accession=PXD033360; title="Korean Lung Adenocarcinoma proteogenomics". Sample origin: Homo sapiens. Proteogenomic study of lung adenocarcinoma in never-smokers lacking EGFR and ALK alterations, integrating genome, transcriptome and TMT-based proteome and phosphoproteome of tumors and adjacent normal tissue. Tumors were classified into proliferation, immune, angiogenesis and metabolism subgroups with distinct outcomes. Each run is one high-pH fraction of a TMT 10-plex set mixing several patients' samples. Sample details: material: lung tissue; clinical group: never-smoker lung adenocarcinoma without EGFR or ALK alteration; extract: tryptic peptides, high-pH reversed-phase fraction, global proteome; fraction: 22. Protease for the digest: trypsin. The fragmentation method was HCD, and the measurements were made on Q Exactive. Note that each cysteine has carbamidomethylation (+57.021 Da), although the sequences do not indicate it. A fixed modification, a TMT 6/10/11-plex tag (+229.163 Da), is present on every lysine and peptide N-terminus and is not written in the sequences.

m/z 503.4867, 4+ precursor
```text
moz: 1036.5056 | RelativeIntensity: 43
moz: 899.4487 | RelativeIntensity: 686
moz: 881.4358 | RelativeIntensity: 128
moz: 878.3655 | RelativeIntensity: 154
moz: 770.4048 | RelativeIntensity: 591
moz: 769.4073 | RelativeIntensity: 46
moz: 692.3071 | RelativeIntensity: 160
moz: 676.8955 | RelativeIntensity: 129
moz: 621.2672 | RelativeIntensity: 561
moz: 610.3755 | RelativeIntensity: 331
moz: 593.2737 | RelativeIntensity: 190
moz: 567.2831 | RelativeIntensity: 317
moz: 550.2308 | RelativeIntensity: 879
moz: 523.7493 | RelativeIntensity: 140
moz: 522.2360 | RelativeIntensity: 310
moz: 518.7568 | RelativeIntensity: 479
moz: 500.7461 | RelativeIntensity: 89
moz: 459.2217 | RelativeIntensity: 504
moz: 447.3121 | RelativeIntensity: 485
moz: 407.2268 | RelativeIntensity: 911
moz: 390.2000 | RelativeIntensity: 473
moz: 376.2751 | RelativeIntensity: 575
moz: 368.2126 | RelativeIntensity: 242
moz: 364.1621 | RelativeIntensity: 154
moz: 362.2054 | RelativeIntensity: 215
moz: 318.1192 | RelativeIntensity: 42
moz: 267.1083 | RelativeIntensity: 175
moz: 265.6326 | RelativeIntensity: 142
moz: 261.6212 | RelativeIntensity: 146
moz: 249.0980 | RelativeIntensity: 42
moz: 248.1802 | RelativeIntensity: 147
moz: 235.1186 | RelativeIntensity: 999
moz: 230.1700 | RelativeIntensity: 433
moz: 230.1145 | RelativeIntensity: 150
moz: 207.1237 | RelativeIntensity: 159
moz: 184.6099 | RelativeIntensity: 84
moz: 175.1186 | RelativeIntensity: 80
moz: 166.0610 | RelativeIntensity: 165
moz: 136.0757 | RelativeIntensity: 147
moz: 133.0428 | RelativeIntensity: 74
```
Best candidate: CCAAADPHECYAK
Match probability: 0.99
Mods: only the fixed ones
Formula: C78[13C]8H133N21[15N]2O26S3
Precursor error: +0.7 ppm
Bonds covered: 11 of 12
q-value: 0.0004
Protein: Albumin (ALB, P02768)
Position in protein: 384-396
Species: Homo sapiens
Measured neutral mass: 2009.918 Da
Stretches of unproven order: A5-D6
Ions assigned: y_1 = 376.2751, y_2 = 447.3121, y_3 = 610.3755, y_4 = 770.4048, y_5 = 899.4487, y_6 = 1036.5056, y_6^2+ = 518.7568, y_7^2+ = 567.2831, b_1 = 390.2000, b_2 = 550.2308, b_3 = 621.2672, b_4 = 692.3071, b_6 = 878.3655, y_5-18 = 881.4358, a_1 = 362.2054, a_2 = 522.2360, a_3 = 593.2737, int PH-28 = 207.1237, int PH = 235.1186, int HE-18 = 249.0980, int HE = 267.1083, int PHE = 364.1621, imm(C(cam)) = 133.0428, imm(Y) = 136.0757, tag ion = 230.1700